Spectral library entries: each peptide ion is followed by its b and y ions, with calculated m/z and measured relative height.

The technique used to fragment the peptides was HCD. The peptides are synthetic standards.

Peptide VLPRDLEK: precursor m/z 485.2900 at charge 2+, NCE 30
    870.504; 6.0 y7
    823.467; 20.8 b7
    757.420; 100.0 y6
    694.425; 4.7 b6
    660.367; 0.5 y5
    581.341; 11.4 b5
    504.266; 0.5 y4
    466.314; 0.4 b4
    435.756; 12.2 y7^2+
    389.239; 6.2 y3
    379.214; 39.1 y6^2+
    276.155; 2.4 y2
    213.160; 15.0 b2
    147.113; 19.2 y1

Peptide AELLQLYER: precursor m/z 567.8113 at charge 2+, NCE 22
    1063.578; 1.3 y8
    960.504; 3.3 b8
    934.536; 55.3 y7
    831.461; 3.2 b7
    821.452; 65.5 y6
    708.367; 100.0 y5
    668.398; 12.3 b6
    580.309; 47.5 y4
    555.314; 12.6 b5
    532.293; 3.5 y8^2+
    467.771; 44.2 y7^2+
    467.225; 39.2 y3
    427.255; 25.9 b4
    411.229; 5.6 y6^2+
    354.687; 5.0 y5^2+
    314.171; 76.5 b3
    304.162; 12.9 y2
    201.087; 65.2 b2
    175.119; 9.4 y1

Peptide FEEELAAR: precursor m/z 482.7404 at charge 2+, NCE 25
    817.405; 21.2 y7
    790.362; 0.1 b7
    719.325; 0.6 b6
    688.362; 100.0 y6
    648.288; 1.1 b5
    559.320; 23.0 y5
    535.203; 3.7 b4
    430.277; 16.4 y4
    409.206; 1.2 y7^2+
    406.161; 7.0 b3
    344.685; 1.0 y6^2+
    317.193; 14.9 y3
    277.118; 46.3 b2
    246.156; 6.3 y2
    215.642; 0.7 y4^2+
    175.119; 3.1 y1

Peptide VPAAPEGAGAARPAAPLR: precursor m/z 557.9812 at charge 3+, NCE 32
    786.934; 11.4 y17^2+
    750.378; 0.7 b9
    738.408; 44.2 y16^2+
    702.889; 31.2 y15^2+
    693.357; 0.9 b8
    667.370; 100.0 y14^2+
    624.383; 2.1 y6
    618.844; 5.1 y13^2+
    573.307; 0.7 b13^2+
    554.323; 9.9 y12^2+
    525.812; 0.7 y11^2+
    490.293; 1.8 y10^2+
    339.203; 8.1 b4
    288.203; 0.4 y2
    268.166; 7.1 b3
    197.128; 7.0 b2
    175.119; 6.1 y1

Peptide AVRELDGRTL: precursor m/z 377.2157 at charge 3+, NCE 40
    803.426; 8.2 y7
    741.389; 1.5 b7
    684.367; 2.2 b6
    674.383; 7.4 y6
    569.341; 3.1 b5
    561.299; 60.4 y5
    529.801; 11.6 y9^2+
    480.267; 11.4 y8^2+
    456.257; 30.3 b4
    446.272; 100.0 y4
    389.251; 5.4 y3
    371.198; 1.0 b7^2+
    327.214; 48.6 b3
    233.150; 22.4 y2
    228.632; 1.0 b4^2+
    171.113; 10.1 b2
    164.111; 2.8 b3^2+
    132.102; 16.3 y1